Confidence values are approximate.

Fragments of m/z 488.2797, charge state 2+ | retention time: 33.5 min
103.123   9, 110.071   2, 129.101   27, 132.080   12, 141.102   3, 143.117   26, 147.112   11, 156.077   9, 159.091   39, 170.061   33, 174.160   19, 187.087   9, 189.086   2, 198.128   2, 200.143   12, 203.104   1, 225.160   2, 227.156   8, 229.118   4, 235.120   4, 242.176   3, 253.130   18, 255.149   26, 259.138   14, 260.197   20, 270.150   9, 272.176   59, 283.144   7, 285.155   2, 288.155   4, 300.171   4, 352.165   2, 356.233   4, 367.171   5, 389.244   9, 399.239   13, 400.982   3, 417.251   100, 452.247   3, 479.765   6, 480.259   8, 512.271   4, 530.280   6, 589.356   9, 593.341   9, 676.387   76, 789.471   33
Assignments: y1-18 at 129.101, y1 at 147.112, imm W at 159.091, y2 at 260.197, a2 at 272.176, int(STV) at 288.155, b2 at 300.171, parent-17(2+) at 479.765, y5 at 589.356, y6 at 676.387, y7 at 789.471
Call: WISTVELK
ID confidence: 0.99
Lower-ranked matches: none
Molecular formula: C46H74N10O13
Error: +1.2 ppm
Share of listed intensity explained: 42%
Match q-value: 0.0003

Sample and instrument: Enzymatic digestion was performed using trypsin.